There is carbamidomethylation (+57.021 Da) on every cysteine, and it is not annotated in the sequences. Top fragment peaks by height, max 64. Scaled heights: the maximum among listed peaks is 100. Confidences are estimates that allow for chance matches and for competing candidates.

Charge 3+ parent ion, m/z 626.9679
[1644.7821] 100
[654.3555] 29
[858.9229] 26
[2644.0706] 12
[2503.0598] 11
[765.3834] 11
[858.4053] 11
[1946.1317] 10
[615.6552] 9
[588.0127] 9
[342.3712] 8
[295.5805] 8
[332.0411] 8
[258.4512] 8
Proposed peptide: YADYYRDLDISNATAK
Est. probability: 0.60
Lower-ranked matches: none close
Peaks accounted for: 765.3834 y13++, 858.4053 y15++, 1644.7821 y14

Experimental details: Biological source: Flavobacterium johnsoniae. Conditions of this sample: strain: CJ1827 (streptomycin-resistant derivative of ATCC 17061); material: cell lysate; medium: Casitone Yeast Extract (CYE); extract: anti-GFP co-immunoprecipitation after DSSO cross-linking. Proteolysis was carried out with trypsin. The mass spectrometer was Q Exactive Plus. Processing: isotope clusters collapsed and converted to charge 1; other peaks left as measured.